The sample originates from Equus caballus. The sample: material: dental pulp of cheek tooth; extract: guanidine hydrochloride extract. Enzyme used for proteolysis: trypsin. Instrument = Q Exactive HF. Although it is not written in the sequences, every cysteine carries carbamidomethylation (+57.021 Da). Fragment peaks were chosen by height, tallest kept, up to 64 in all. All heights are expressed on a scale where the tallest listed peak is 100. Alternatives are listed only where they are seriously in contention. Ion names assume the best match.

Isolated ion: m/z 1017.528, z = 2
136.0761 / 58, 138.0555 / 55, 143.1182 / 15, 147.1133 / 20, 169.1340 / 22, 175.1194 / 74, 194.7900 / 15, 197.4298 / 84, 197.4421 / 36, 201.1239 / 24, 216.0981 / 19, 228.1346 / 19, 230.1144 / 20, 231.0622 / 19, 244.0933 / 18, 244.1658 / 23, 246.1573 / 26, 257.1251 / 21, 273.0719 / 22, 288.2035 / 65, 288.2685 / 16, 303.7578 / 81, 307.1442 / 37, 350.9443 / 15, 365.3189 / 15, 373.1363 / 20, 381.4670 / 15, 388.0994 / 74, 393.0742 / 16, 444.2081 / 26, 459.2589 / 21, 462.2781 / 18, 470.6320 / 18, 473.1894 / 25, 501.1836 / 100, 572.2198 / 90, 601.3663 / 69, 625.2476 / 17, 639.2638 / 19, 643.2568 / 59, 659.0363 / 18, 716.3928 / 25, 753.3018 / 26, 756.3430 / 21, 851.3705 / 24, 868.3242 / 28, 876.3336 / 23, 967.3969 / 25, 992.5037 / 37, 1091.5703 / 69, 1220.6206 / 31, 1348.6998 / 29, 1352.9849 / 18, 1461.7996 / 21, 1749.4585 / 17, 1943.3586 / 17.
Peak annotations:
175.12,y1 +R
288.20,y2 +I
601.37,y5 +ALE
716.39,y6 +D
992.50,y8 +FE
1091.57,y9 +V
1220.62,y10 +E
1348.70,y11 +K
1461.80,y12 +L
201.12,b2 +VT
444.21,b4 +QD
373.14,int. QDE
Top candidate: VTQDELKEVFEDALEIR (firm)
Monoisotopic mass: 2033.0317 Da
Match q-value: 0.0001
Species: Equus caballus
Residues whose order the peaks leave open: V1-T2, Q3-D4, F10-E11, A13-E15